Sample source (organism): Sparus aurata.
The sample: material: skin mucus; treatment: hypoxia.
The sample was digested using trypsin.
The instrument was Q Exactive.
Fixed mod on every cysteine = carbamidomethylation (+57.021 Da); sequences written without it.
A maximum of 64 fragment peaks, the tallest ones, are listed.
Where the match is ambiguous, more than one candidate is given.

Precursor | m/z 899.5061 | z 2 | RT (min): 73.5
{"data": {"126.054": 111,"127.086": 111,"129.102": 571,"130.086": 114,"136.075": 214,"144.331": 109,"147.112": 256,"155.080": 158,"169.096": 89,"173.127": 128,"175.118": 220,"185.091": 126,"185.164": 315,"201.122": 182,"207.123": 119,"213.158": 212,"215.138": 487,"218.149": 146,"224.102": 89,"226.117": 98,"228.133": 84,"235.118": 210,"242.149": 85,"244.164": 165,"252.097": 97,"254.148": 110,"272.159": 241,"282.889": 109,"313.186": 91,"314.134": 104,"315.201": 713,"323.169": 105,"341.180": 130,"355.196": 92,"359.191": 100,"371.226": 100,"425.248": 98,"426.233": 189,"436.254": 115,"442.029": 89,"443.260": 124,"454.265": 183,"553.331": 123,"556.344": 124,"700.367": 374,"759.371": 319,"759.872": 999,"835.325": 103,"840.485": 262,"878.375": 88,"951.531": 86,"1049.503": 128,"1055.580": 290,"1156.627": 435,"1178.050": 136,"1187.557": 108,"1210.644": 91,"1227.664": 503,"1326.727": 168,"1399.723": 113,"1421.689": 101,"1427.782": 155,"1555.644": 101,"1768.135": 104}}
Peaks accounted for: {"y3": 315.20, "y1-18": 129.10, "y13": 1227.66, "y12": 1156.63, "a2": 185.16, "y11": 1055.58, "y9": 840.49, "y1": 147.11, "int. LGT": 272.16, "b2": 213.16, "y4-17": 426.23, "b5-18": 454.27, "y2-17": 201.12, "y14": 1326.73, "y15": 1427.78, "y2": 218.15, "y4": 443.26, "y5": 556.34, "b6-18": 553.33, "y1-17": 130.09, "int. LGT-18": 254.15, "b4": 371.23, "int. GTTV": 359.19, "y4-18": 425.25, "y13-17": 1210.64, "y10-17": 951.53, "int. AGV": 228.13}
Candidate sequences:
#1 VLGTTVATSQGAGVLQPAK [very strong]
Formula: C78H136N22O26; Calculated monoisotopic mass: 1796.9996 Da; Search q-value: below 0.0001; Source protein: Glutamine rich 1 (QRICH1, A0A671WX88); Neutral mass: 1796.998 Da; Order not fixed by the main ion series: V1-L2, G3-T4, S9-Q10, G11-V14